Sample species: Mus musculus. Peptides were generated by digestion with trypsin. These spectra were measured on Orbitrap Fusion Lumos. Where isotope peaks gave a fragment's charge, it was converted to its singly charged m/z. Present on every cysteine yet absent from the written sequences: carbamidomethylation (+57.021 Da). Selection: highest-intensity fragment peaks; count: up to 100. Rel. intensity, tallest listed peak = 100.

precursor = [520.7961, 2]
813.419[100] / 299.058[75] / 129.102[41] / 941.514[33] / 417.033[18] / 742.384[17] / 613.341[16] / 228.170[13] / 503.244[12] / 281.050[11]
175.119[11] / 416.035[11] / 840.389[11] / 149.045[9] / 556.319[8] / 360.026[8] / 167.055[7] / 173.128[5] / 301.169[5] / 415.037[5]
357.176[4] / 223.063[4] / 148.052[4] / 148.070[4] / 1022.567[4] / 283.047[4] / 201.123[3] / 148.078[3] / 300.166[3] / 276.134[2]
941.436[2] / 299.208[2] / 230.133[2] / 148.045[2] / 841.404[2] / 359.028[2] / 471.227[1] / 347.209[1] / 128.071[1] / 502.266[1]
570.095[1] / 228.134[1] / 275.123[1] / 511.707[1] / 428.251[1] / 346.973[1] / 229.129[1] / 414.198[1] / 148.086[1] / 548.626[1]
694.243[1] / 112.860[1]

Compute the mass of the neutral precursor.
Take the m/z, subtract 1.00728, multiply what remains by 2, and you get 1039.578 Da.

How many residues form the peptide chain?
Its length is 10 residues.

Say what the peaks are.
175.119 is y1; 228.134 is internal LN; 228.170 is b2; 299.208 is b3; 428.251 is b4; 556.319 is y5; 613.341 is y6; 742.384 is y7; 813.419 is y8; 941.514 is y9

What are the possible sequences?
- VKAEGPGLNR: confident

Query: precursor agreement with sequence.
theoretical_mz=520.7960; error=+0.2 ppm.

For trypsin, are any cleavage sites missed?
Yes, 1; the enzyme did not cut after K2.

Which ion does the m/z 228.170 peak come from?
The peak at m/z 228.170 is assigned to b2, which represents the first 2 residues (VK), charge 1+.

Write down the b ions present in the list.
b2, b3 and b4.